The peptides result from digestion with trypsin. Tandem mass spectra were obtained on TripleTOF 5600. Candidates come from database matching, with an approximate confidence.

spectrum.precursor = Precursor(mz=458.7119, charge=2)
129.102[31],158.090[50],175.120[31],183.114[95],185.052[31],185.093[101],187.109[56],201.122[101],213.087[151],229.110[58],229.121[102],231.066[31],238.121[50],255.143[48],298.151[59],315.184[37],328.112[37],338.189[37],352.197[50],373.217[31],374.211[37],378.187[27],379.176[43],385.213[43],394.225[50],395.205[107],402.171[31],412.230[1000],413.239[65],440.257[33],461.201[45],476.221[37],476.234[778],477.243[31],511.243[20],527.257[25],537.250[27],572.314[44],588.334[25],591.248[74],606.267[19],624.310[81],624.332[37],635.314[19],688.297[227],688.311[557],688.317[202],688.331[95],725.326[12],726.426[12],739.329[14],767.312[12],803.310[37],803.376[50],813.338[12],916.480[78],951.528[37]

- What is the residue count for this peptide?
  The peptide has 8 residues.

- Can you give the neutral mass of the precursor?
  Result 915.409 Da; calc: (m/z − 1.00728) × 2.

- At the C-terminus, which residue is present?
  Arginine, symbol R.

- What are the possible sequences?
  IDPDPGM(+15.99)R (0.99)

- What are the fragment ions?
  158.09 = y1-17, 175.12 = y1, 201.12 = a2, 229.12 = b2, 379.18 = y3, 402.17 = y7^2+, 412.23 = y4-64, 476.23 = y4, 527.26 = y5-64, 591.25 = y5, 624.31 = y6-64, 688.31 = y6

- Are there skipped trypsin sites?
  None were missed.

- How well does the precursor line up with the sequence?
  Calculated m/z 458.7133 implies an error of -3.0 ppm.

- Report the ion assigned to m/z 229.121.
  The peak at m/z 229.121 is b2: the first 2 residues (ID), charge 1+.

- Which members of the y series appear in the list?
  y1, y3, y4, y5, y6 and y7.